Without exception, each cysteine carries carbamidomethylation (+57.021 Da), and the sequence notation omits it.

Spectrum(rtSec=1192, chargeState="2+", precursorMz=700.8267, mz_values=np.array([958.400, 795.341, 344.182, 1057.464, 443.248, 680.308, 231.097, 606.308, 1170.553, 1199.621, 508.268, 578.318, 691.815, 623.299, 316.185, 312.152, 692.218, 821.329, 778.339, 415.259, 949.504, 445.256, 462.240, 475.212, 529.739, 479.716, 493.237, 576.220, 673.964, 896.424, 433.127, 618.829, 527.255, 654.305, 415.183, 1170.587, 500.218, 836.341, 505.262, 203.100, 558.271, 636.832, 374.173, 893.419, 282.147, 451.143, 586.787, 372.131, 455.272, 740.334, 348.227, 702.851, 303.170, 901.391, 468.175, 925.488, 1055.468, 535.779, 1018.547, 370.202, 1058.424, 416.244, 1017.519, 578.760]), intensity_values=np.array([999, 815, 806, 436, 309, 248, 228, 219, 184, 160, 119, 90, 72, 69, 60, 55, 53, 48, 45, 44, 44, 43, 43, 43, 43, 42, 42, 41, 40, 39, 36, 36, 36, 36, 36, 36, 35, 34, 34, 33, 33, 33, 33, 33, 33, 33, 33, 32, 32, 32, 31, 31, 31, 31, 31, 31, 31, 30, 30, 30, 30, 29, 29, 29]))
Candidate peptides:
- TEIVYN(deam)GDWFR (confidence 99%)
Theoretical neutral mass: 1399.6408 Da
Precursor mass error: -1.4 ppm
Cleavages seen: 7 of 10
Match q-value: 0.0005
Organism: Akkermansia muciniphila
Residues the ladder does not order: T1-E2, W9-R11
Interpreted peaks:
y(7)+	958.400
y(6)+	795.341
b(3)+	344.182
y(8)+	1057.464
b(4)+	443.248
y(5)+	680.308
b(2)+	231.097
b(5)+	606.308
y(9)+	1170.553
y(3)+	508.268
a(5)+	578.318
precursor-H2O++	691.815
y(4)+	623.299
a(3)+	316.185
internal-EIVY	505.262
a(2)+	203.100
internal-YN(deam)GD	451.143

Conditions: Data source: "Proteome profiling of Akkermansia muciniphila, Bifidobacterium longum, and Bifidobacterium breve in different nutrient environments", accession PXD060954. The sample material stems from Akkermansia muciniphila ATCC BAA-835. Recorded for this sample: strain: ATCC BAA-835; treatment: monoculture; medium: BHI base medium; material: cell pellet; time: 24 h. For digestion, trypsin was used. MS instrument: timsTOF Pro.